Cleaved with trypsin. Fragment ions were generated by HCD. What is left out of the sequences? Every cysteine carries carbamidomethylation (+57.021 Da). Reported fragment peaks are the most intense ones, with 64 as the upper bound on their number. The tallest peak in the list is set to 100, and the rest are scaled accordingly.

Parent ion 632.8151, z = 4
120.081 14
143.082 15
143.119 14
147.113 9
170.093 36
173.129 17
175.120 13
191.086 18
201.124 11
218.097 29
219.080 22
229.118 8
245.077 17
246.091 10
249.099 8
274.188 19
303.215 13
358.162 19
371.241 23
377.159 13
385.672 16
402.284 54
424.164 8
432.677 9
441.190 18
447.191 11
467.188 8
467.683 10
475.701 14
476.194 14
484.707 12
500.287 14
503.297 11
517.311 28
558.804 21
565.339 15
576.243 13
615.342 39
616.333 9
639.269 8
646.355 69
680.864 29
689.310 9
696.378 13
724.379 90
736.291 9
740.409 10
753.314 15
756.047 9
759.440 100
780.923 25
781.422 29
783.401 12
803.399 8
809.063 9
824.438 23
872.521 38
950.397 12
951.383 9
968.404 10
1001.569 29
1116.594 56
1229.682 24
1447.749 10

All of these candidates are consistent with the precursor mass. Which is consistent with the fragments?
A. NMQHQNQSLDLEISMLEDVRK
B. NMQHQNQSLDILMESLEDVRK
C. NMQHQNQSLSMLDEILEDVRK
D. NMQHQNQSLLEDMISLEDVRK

C (NMQHQNQSLSMLDEILEDVRK).

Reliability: 0.99
Fragment assignments: 759.440: y6, 724.379: y12(2+), 646.355: y5, 1116.594: y9, 402.284: y3, 615.342: y10(2+), 872.521: y7, 781.422: y13(2+) M+1, 680.864: y11(2+), 1001.569: y8, 218.097: a2, 517.311: y4, 780.923: y13(2+), 1229.682: y10, 824.438: y14(2+), 219.080: internal-SM, 558.804: y9(2+), 358.162: internal-LDE, 441.190: b7(2+), 191.086: internal-SM-CO, 173.129: internal-SL-CO, 245.077: internal-DE, 753.314: b6, 476.194: b8-NH3(2+), 475.701: b8-H2O(2+), 500.287: y4-NH3, 377.159: b6(2+), 303.215: y2, 950.397: b8-H2O, 484.707: b8(2+), 201.124: internal-SL, 447.191: internal-SMLD, 1447.749: y12, 968.404: b8, 246.091: b2, 432.677: b7-NH3(2+), 951.383: b8-NH3, 736.291: b6-NH3, 147.113: y1, 639.269: b5, 229.118: internal-LD